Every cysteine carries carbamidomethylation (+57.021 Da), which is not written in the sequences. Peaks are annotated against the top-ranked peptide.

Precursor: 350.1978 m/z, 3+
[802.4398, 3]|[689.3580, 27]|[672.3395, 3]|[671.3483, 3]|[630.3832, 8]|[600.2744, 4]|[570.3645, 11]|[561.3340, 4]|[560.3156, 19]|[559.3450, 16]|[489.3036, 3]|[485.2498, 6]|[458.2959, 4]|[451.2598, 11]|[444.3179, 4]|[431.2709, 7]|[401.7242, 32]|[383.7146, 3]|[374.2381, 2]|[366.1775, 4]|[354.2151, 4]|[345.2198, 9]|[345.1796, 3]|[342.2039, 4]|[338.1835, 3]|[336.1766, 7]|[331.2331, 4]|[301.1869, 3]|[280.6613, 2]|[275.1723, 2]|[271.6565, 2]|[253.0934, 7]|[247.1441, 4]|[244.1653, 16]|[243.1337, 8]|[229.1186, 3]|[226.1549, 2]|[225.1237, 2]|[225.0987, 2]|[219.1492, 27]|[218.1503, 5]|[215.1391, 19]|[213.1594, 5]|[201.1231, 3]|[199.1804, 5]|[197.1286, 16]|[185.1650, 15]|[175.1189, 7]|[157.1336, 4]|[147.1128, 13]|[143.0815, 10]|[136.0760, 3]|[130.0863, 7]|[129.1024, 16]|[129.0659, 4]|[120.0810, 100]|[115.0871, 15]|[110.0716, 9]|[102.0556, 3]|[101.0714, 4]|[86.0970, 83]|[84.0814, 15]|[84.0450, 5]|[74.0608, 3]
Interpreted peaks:
74.0608: y1++
84.0450: imm. E-H2O
84.0814: imm. K-NH3
86.0970: imm. L/I
101.0714: imm. Q
102.0556: imm. E
120.0810: imm. F
129.1024: y1-H2O
130.0863: y1-NH3
147.1128: y1
185.1650: int(VL-CO)
213.1594: int(VL)
215.1391: int(LE-CO)
219.1492: a2
225.1237: int(LE-H2O)
243.1337: int(LE)
247.1441: b2
271.6565: y4-H2O++
280.6613: y4++
336.1766: y5-H2O++
342.2039: int(VLE)
345.1796: y5++
401.7242: y6++
431.2709: y3
451.2598: y7++
560.3156: y4
671.3483: y5-H2O
689.3580: y5
802.4398: y6
Top candidate: FVLEEQRK
Estimated confidence: very high, 99%
PTMs: none; Chemical formula: C47H77N13O14; Mass error: +0.3 ppm; Bond coverage: 6 of 7; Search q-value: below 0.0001

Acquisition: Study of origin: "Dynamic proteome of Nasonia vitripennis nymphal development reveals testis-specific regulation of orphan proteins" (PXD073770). The specimen is from Nasonia vitripennis. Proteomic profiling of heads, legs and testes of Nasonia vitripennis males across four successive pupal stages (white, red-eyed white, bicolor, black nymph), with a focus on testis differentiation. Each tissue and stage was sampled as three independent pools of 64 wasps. Digestion of the proteins employed trypsin. The instrument was Q Exactive HF.